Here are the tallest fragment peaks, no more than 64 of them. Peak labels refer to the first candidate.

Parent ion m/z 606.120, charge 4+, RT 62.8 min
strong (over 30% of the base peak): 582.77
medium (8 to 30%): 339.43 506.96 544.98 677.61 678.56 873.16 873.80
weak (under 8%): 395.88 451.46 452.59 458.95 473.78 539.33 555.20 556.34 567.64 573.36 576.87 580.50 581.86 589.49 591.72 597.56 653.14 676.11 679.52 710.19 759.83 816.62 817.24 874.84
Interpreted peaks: y1 451.46; y2 580.50; y3 677.61; y3++ 339.43; b6++ 653.14; b7++ 710.19; b8++ 759.83; b9++ 816.62; b10++ 873.16; b10+++ 582.77; y1 isotope 452.59; y3 isotope 678.56
Suggested sequence: (tmtpro)-IK(tmtpro)EEPVNVNIPEK(tmtpro)
P(correct): 0.99
Elemental formula: C91[13C]21H188N20[15N]6O31
Share of listed intensity explained: 69%
Cleavages seen: 7 of 12
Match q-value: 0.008
From protein: Lysine-specific demethylase RSBN1L (RSBN1L, Q6PCB5)
Residues: 762-774
Observed mass: 2420.451 Da

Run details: Organism of origin: Homo sapiens. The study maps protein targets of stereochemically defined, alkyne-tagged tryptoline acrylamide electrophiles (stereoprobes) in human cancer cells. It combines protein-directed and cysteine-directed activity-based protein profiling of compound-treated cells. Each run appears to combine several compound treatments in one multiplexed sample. Recorded for this sample: strain: Ramos; material: cells. Proteolysis: trypsin. Fragment ions were generated by CID. Expect fragment mass errors of up to 0.5 m/z.